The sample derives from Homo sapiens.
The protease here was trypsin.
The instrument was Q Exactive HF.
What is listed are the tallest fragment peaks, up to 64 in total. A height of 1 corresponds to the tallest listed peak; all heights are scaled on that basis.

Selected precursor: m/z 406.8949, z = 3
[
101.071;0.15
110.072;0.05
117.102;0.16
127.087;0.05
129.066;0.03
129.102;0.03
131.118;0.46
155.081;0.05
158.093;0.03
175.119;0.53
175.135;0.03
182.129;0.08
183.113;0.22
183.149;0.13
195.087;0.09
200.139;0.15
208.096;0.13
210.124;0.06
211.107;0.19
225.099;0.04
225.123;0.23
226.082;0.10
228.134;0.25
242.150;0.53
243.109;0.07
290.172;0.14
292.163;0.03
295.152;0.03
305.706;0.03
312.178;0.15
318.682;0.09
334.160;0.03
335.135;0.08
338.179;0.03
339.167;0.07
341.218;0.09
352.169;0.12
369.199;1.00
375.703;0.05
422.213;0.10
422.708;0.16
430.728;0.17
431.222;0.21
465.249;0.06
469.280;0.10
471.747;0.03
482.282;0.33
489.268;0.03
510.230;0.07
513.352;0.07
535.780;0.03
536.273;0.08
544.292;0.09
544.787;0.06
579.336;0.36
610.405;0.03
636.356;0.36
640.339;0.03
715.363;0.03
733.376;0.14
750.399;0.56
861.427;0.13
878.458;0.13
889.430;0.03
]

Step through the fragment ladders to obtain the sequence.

Precursor m/z = 406.8949, charge = 3+, neutral mass = 1217.663 Da.

With water plus a proton (19.018) as the starting point, the y ladder from the C-terminus reads:
y1 175.119: +156.101 = R
y2 312.178: +137.059 = H
y3 369.199: +57.021 = G
y4 482.282: +113.083 = L/I
y5 579.336: +97.054 = P
y6 636.356: +57.020 = G
y7 750.399: +114.043 = N
y8 878.458: +128.059 = Q
Last y ion to MH+: 340.21 = residues left unassigned

b series read N-terminus first; origin at a proton (1.007):
b2 242.150: +241.143 = a mass that would fit L/I + Q
b3 341.218: +99.068 = V
b4 469.280: +128.062 = Q
b6 640.339: +171.059 = a mass that would fit G + N

Putting the steps together: [gap 241.143]VQNGPLGHR. This is not a full sequence. Any L could be I.

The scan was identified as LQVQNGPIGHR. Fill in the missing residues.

The gap of 241.143 is LQ, calculated 241.143.
Its calculated mass is 1217.663 Da, and the precursor gives 1217.663.

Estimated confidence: 99%
Explained peaks:
m/z 101.071: imm. Q
m/z 110.072: imm. H
m/z 127.087: GP-CO internal
m/z 155.081: GP internal
m/z 158.093: y1-NH3
m/z 175.119: y1
m/z 195.087: GH internal
m/z 200.139: QV-CO internal
m/z 225.123: b2-NH3
m/z 228.134: QV internal
m/z 242.150: b2
m/z 243.109: QN internal
m/z 290.172: y5++
m/z 295.152: y2-NH3
m/z 312.178: y2
m/z 318.682: y6++
m/z 341.218: b3
m/z 352.169: y3-NH3
m/z 369.199: y3
m/z 375.703: y7++
m/z 431.222: y8-NH3++
m/z 469.280: b4
m/z 482.282: y4
m/z 489.268: y9++
m/z 544.787: y10-NH3++
m/z 579.336: y5
m/z 636.356: y6
m/z 640.339: b6
m/z 733.376: y7-NH3
m/z 750.399: y7
m/z 861.427: y8-NH3
m/z 878.458: y8